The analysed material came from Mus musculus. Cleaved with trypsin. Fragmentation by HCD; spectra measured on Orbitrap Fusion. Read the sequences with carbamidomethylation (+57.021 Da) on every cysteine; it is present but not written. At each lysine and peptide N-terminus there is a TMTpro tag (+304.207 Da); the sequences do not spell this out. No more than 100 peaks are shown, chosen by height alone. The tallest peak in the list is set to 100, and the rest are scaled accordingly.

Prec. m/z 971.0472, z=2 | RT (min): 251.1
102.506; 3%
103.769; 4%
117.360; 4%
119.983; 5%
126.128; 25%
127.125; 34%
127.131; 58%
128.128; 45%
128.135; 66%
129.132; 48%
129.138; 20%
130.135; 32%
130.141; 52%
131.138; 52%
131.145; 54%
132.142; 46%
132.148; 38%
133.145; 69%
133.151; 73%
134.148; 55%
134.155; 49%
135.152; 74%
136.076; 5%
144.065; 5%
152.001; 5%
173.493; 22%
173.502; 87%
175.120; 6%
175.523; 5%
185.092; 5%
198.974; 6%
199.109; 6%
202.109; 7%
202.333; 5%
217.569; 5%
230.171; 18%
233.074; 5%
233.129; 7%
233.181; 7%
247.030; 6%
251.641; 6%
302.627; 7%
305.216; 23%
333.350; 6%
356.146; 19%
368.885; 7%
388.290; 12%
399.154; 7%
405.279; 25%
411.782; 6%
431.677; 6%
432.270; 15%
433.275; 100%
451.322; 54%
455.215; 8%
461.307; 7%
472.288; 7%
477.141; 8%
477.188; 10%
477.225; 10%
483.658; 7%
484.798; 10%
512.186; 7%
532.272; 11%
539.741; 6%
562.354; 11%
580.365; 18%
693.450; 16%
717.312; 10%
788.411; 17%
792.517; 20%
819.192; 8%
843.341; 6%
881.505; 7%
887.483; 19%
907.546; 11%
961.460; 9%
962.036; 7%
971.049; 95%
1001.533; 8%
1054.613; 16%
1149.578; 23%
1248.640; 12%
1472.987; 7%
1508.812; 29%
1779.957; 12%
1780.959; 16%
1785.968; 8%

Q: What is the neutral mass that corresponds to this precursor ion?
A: Multiplying (m/z − 1.00728) by 2 gives a neutral mass of 1940.080 Da.

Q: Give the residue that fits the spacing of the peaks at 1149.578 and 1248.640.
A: That is a gap of 99.062, so it matches valine (V) (residue mass 99.068).

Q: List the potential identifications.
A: QPEEVFDVLEK, 99%

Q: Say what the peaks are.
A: {"433.275": "b1", "971.049": "precursor++", "135.152": "tag reporter", "133.151": "tag reporter", "133.145": "tag reporter", "128.135": "tag reporter", "127.131": "tag reporter", "134.148": "tag reporter", "131.145": "tag reporter", "451.322": "y1", "130.141": "tag reporter", "131.138": "tag reporter", "134.155": "tag reporter", "129.132": "tag reporter", "132.142": "tag reporter", "128.128": "tag reporter", "132.148": "tag reporter", "127.125": "tag reporter", "130.135": "tag reporter", "1508.812": "y10", "405.279": "a1", "126.128": "tag reporter", "305.216": "cleaved tag", "1149.578": "b7", "129.138": "tag reporter", "792.517": "y4", "887.483": "b5", "356.146": "internal PEE", "580.365": "y2", "788.411": "b4", "1054.613": "y6", "693.450": "y3", "1248.640": "b8", "907.546": "y5", "562.354": "y2-H2O", "717.312": "internal PEEVFD", "455.215": "internal PEEV", "962.036": "precursor-H2O++"}

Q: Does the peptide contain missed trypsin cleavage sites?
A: There are none.